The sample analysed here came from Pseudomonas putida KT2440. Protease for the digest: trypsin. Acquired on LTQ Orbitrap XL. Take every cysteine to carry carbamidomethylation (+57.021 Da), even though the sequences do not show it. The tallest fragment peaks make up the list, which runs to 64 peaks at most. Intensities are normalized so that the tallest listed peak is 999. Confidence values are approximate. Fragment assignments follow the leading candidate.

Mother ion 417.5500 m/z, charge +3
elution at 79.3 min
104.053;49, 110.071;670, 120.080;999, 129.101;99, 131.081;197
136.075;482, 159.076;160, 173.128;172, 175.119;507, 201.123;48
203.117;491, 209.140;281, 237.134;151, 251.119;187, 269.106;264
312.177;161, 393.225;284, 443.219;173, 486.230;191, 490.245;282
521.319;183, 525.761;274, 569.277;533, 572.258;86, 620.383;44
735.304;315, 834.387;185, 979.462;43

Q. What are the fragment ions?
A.
m/z 120.080: imm. F
m/z 131.081: int(SA-CO)
m/z 159.076: int(SA)
m/z 173.128: a2
m/z 175.119: y1
m/z 201.123: b2
m/z 393.225: y3
m/z 490.245: y8++
m/z 521.319: y4
m/z 525.761: y9++
m/z 569.277: y10++
m/z 620.383: y5

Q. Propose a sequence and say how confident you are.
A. LSADEDVKFAR (prob. 0.99)